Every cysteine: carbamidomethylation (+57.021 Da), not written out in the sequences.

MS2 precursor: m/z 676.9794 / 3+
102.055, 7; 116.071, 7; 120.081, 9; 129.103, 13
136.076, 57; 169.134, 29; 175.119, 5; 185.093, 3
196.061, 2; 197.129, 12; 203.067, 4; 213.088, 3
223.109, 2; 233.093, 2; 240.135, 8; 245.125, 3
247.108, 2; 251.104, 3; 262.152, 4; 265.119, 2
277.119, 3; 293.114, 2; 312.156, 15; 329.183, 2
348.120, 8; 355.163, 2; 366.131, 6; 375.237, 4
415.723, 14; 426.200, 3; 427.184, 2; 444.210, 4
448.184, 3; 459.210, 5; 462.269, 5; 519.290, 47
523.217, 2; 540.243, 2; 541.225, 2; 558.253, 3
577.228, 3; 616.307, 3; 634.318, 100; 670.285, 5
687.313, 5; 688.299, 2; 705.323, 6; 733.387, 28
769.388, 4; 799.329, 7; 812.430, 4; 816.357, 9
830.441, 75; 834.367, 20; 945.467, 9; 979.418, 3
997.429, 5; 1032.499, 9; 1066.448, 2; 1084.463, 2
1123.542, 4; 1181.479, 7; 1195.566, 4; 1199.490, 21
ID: EKADNFEYSDPVDGSISR (0.99)
Calculated monoisotopic mass: 2027.9072 Da
Mass error: +4.5 ppm
Explained intensity: 91%
Cleavages seen: 15 of 17
Protein match: Phosphoglucomutase-1 (PGM1, P36871)
Position in protein: 469-486
Organism: Homo sapiens
Measured neutral mass: 2027.916 Da
Order taken from the database: E1-A3
Peak identities: 102.055 is a1 | 120.081 is immonium F | 136.076 is immonium Y | 169.134 is int. PV-CO | 175.119 is y1 | 185.093 is int. DP-CO | 197.129 is int. PV | 203.067 is int. SD | 213.088 is int. DP | 223.109 is int. YS-CO | 233.093 is int. YS-H2O | 240.135 is b2-H2O | 245.125 is y2-NH3 | 251.104 is int. YS | 262.152 is y2 | 265.119 is int. EY-CO | 277.119 is int. FE | 293.114 is int. EY | 312.156 is b3-NH3 | 329.183 is b3 | 348.120 is int. YSD-H2O | 366.131 is int. YSD | 375.237 is y3 | 415.723 is y8 2+ | 426.200 is b4-H2O | 427.184 is b4-NH3 | 444.210 is b4 | 448.184 is int. ADNF | 462.269 is y4 | 519.290 is y5 | 540.243 is b5-H2O | 541.225 is b5-NH3 | 558.253 is b5 | 616.307 is y6-H2O | 634.318 is y6 | 687.313 is b6-H2O | 688.299 is b6-NH3 | 705.323 is b6 | 733.387 is y7 | 812.430 is y8-H2O | 816.357 is b7-H2O | 830.441 is y8 | 834.367 is b7 | 945.467 is y9 | 979.418 is b8-H2O | 997.429 is b8 | 1032.499 is y10 | 1066.448 is b9-H2O | 1084.463 is b9 | 1181.479 is b10-H2O | 1195.566 is y11 | 1199.490 is b10

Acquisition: Derived from Homo sapiens. Sample conditions: clinical group: histologically normal; time: adult; material: B cells; extract: basic reversed-phase peptide fractionation; method: basic reversed-phase fractionation, LTQ Orbitrap Velos; fraction: 06. Fragmentation was carried out by HCD.